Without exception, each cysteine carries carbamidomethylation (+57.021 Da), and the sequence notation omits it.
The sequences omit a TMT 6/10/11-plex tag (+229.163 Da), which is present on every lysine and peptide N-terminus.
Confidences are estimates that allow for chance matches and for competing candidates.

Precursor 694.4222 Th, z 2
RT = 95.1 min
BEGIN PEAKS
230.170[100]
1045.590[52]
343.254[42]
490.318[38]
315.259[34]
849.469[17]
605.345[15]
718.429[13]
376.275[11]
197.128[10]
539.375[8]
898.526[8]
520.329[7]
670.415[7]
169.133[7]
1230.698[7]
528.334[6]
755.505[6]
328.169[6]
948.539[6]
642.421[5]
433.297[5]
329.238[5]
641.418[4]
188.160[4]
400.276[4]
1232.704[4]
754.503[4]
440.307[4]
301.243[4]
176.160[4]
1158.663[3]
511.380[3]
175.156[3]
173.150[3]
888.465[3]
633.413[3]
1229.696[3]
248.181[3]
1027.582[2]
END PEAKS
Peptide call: LPVMLDGGK
Confidence: 99%
Next best: nothing close
Mods: only the fixed ones
Calculated monoisotopic mass: 1386.8311 Da
Explained intensity: 83%
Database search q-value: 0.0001
Order not fixed by the main ion series: none
Peak identities: 376.275 is y_1 +K, 433.297 is y_2 +G, 490.318 is y_3 +G, 605.345 is y_4 +D, 718.429 is y_5 +L, 849.469 is y_6 +M, 948.539 is y_7 +V, 1045.590 is y_8 +P, 343.254 is b_1 +L, 440.307 is b_2 +P, 539.375 is b_3 +V, 670.415 is b_4 +M, 898.526 is b_6 +LD, 1027.582 is y_8-H2O, 315.259 is a_1, 511.380 is a_3, 642.421 is a_4, 169.133 is internal PV-CO, 197.128 is internal PV, 328.169 is internal PVM, 230.170 is whole tag
Likely interfering peptide: VAQLLIGSK (2+), giving 400.276 is b_2, 520.329 is y_3, 528.334 is b_3, 633.413 is y_4, 641.418 is b_4, 754.503 is b_5

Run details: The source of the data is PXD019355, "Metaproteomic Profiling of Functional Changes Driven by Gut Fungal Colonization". Sample: Mus musculus. Sample conditions: material: jejunal tissue. The protease here was trypsin. Fragmentation: HCD; instrument: Orbitrap Fusion Lumos.